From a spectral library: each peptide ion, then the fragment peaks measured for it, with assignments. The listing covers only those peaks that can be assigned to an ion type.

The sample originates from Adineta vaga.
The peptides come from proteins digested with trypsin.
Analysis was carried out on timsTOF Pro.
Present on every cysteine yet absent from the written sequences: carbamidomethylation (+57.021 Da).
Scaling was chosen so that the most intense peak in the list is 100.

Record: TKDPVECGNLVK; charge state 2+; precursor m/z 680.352
327.17 7 b3-H2O
345.18 59 b3
359.27 8 y3
384.22 7 internal-GNLV
441.20 10 internal-DPVE
473.31 9 y4
501.22 8 b9++
508.27 22 y9++
541.30 14 b5
607.30 7 b11++
629.83 24 y11++
657.27 7 internal-PVECGN
670.34 9 b6
671.35 14 precursor-H2O++
671.83 10 precursor-NH3++
690.36 29 y6
801.39 7 y7-H2O
819.40 32 y7
830.37 8 b7
1015.52 100 y9
1130.55 75 y10
1213.58 6 b11
1214.58 6 b11 M+1
Confidence in the match: 99%